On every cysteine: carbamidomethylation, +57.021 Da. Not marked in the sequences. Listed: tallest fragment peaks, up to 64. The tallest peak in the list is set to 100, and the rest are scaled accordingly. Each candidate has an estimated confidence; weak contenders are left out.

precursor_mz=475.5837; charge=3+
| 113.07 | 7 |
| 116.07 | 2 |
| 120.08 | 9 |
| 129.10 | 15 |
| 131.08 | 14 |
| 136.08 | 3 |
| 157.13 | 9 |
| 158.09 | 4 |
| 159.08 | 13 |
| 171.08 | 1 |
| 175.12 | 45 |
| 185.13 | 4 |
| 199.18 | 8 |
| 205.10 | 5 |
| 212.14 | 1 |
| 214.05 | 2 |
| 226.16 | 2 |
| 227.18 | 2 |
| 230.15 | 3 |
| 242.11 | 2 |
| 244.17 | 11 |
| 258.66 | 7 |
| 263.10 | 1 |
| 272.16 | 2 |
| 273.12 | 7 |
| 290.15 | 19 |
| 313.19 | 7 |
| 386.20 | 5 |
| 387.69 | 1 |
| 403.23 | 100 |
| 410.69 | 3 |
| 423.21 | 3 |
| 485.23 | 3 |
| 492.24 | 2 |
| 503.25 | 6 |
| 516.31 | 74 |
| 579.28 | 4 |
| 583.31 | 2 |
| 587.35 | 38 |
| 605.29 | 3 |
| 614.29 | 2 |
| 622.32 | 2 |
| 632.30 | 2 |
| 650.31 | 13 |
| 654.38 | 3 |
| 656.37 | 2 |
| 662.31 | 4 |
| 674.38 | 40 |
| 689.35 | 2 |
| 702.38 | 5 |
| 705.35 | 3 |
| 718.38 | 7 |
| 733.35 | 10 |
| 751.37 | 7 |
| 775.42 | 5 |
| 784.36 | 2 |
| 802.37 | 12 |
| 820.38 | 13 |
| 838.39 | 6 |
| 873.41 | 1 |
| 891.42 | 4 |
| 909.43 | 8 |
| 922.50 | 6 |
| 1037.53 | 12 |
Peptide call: ASTKDFTSAIIDR
Confidence in the match: confident
Formula: C61H101N17O22 | Calculated monoisotopic mass: 1423.7307 Da | Precursor error: -1.0 ppm | Share of listed intensity explained: 83% | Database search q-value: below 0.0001 | Protein: Isocitrate dehydrogenase [NAD] subunit 2, mitochondrial (SMACR_00855, A0A8S9A8N9) | Taxon: Sordaria macrospora | Observed mass: 1423.729 Da | Residues the ladder does not order: A1-S2
Labelled peaks: 120.08 is Imm-F | 131.08 is a2 | 157.13 is internal AI-CO | 158.09 is y1-NH3 | 159.08 is b2 | 175.12 is y1 | 185.13 is internal AI | 199.18 is internal II-CO | 212.14 is internal TK-H2O | 227.18 is internal II | 230.15 is internal TK | 242.11 is b3-H2O | 258.66 is y4^2 | 263.10 is internal DF | 272.16 is internal SAI | 273.12 is y2-NH3 | 290.15 is y2 | 386.20 is y3-NH3 | 403.23 is y3 | 410.69 is b8-H2O^2 | 485.23 is b5-H2O | 492.24 is internal TKDF | 503.25 is b5 | 516.31 is y4 | 583.31 is y10^2 | 587.35 is y5 | 622.32 is a6 | 632.30 is b6-H2O | 650.31 is b6 | 656.37 is y6-H2O | 674.38 is y6 | 733.35 is b7-H2O | 751.37 is b7 | 775.42 is y7 | 820.38 is b8-H2O | 838.39 is b8 | 891.42 is b9-H2O | 909.43 is b9 | 922.50 is y8 | 1037.53 is y9

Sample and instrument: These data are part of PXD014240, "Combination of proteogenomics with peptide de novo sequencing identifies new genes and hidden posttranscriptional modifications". The sample was sourced from Sordaria macrospora. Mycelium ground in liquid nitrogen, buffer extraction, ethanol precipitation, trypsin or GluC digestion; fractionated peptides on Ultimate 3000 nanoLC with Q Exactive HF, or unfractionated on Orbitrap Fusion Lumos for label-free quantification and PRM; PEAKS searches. Experimental condition: strain: R19027 (wild type); genotype: wild type; genome: PRJNA391581; material: mycelium; time: 7 days; medium: BMM liquid medium; method: trypsin digestion, pH 8. Proteins were digested with trypsin.